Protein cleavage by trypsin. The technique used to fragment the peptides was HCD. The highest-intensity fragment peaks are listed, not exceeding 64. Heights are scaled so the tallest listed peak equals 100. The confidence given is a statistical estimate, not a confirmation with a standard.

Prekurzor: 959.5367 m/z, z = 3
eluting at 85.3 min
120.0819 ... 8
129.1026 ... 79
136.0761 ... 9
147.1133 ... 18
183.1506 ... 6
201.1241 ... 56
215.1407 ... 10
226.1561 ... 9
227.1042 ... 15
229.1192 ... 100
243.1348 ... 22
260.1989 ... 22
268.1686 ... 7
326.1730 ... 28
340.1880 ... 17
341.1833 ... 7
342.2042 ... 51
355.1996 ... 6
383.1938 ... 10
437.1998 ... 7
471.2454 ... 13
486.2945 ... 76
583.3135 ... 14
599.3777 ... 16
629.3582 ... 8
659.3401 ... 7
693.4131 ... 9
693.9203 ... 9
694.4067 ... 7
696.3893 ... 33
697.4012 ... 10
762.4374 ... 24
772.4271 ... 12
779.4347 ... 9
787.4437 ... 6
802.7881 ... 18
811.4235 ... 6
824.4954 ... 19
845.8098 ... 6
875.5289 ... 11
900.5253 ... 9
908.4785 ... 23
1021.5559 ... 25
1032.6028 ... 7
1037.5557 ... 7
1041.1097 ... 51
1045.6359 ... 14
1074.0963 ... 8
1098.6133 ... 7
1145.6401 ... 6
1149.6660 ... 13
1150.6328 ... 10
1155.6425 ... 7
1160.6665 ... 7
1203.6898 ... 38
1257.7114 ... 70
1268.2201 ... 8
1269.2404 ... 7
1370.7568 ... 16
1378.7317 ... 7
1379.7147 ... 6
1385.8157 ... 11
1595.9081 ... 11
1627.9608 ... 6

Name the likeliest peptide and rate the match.
DLIEPLDPKDIEIKPDGLIYLPEIK (secure)

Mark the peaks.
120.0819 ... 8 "?"
129.1026 ... 79 "y1-H2O"
136.0761 ... 9 "Imm-Y"
147.1133 ... 18 "y1"
183.1506 ... 6 "?"
201.1241 ... 56 "a2"
215.1407 ... 10 "internal IE-CO"
226.1561 ... 9 "internal PK"
227.1042 ... 15 "internal EP"
229.1192 ... 100 "b2"
243.1348 ... 22 "internal IE"
260.1989 ... 22 "y2"
268.1686 ... 7 "?"
326.1730 ... 28 "internal PLD"
340.1880 ... 17 "internal IEP"
341.1833 ... 7 "internal DPK"
342.2042 ... 51 "b3"
355.1996 ... 6 "?"
383.1938 ... 10 "internal PDGL"
437.1998 ... 7 "?"
471.2454 ... 13 "b4"
486.2945 ... 76 "y4"
583.3135 ... 14 "internal PKDIE"
599.3777 ... 16 "y5"
629.3582 ... 8 "y11++"
659.3401 ... 7 "internal PDGLIY"
693.4131 ... 9 "y12++"
693.9203 ... 9 "y12++ iso1"
694.4067 ... 7 "?"
696.3893 ... 33 "?"
697.4012 ... 10 "?"
762.4374 ... 24 "y6"
772.4271 ... 12 "?"
779.4347 ... 9 "?"
787.4437 ... 6 "?"
802.7881 ... 18 "?"
811.4235 ... 6 "?"
824.4954 ... 19 "?"
845.8098 ... 6 "y22+++"
875.5289 ... 11 "y7"
900.5253 ... 9 "?"
908.4785 ... 23 "?"
1021.5559 ... 25 "b9"
1032.6028 ... 7 "y18-NH3++"
1037.5557 ... 7 "?"
1041.1097 ... 51 "y18++"
1045.6359 ... 14 "y9"
1074.0963 ... 8 "?"
1098.6133 ... 7 "y19++"
1145.6401 ... 6 "?"
1149.6660 ... 13 "?"
1150.6328 ... 10 "?"
1155.6425 ... 7 "?"
1160.6665 ... 7 "y10"
1203.6898 ... 38 "y21++"
1257.7114 ... 70 "y11"
1268.2201 ... 8 "y22++"
1269.2404 ... 7 "?"
1370.7568 ... 16 "?"
1378.7317 ... 7 "b12"
1379.7147 ... 6 "?"
1385.8157 ... 11 "y12"
1595.9081 ... 11 "?"
1627.9608 ... 6 "y14"